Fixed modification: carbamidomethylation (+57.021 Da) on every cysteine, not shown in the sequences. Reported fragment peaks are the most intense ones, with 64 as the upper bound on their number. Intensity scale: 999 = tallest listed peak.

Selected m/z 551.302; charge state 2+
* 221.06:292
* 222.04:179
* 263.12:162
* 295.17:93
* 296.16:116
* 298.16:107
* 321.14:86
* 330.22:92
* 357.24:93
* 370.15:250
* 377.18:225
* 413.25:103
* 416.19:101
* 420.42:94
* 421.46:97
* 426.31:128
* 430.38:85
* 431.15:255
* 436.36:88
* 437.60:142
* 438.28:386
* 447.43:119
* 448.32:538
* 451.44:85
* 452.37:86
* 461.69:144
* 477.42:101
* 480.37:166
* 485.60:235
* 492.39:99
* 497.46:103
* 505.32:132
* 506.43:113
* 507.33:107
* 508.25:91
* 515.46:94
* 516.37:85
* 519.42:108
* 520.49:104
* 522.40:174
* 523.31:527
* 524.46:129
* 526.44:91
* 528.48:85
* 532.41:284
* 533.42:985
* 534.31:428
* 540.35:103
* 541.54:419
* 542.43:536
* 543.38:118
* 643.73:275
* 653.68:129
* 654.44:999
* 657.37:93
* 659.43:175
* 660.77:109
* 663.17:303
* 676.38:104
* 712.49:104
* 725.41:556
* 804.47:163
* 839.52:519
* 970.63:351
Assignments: 263.12: y2; 377.18: y3; 448.32: y4; 676.38: y6; 804.47: y7; 298.16: b3; 426.31: b4; 541.54: b5; 654.44: b6; 725.41: b7; 839.52: b8; 970.63: b9; 523.31: b5-H2O; 542.43: parent-H2O²⁺; 524.46: b5-H2O M+1
Sequence: ALIQDIANML
Conf.: 0.99
Could also be: none
Share of listed intensity explained: 41%
Protein match: Uncharacterized protein YlbA (ylbA, O34743)
Location: 106-115
Species: Bacillus subtilis
Measured neutral mass: 1100.589 Da

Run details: The sample analysed here came from Bacillus subtilis subsp. subtilis str. 168. Protease used: trypsin. Method used for fragmentation: CID. Fragment masses are of low resolution, good to about 0.5 m/z.